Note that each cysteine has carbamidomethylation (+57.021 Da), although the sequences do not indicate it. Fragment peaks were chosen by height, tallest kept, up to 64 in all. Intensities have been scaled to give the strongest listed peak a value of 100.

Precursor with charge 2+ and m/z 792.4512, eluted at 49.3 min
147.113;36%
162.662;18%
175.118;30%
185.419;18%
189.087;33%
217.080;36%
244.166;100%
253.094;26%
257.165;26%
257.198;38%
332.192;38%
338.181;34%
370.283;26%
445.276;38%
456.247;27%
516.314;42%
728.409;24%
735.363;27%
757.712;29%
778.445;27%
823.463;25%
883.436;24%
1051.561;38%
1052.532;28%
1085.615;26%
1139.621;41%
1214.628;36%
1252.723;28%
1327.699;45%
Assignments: y1 at 147.113; b2 at 257.198; y3 at 332.192; b3 at 370.283; y4 at 445.276; y5 at 516.314; y12^2 at 728.409; y7 at 778.445; y9 at 1051.561; b9 at 1139.621; y10 at 1214.628; b10 at 1252.723; y11 at 1327.699
Candidate: KKLYCIYVAIGQK, very strong, 99%
Modifications: only the fixed ones
Explained intensity: 47%
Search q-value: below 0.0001
Protein: ATP synthase F(1) complex subunit alpha, mitochondrial (ATP5F1A, P25705)
Observed mass: 1582.888 Da
Stretches of unproven order: C5-I6, Y7-V8, G11-Q12

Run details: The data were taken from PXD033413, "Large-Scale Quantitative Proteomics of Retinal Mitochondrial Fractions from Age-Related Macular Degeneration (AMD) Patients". Species: Homo sapiens. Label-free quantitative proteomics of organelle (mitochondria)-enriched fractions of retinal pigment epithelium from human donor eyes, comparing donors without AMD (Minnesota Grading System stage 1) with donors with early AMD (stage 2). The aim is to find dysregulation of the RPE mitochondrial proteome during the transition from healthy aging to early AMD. Experimental condition: material: retinal pigment epithelium, organelle-enriched fraction; clinical group: early AMD (Minnesota Grading System stage 2). The enzyme used for digestion was trypsin. The measurements were made on Orbitrap Fusion Lumos.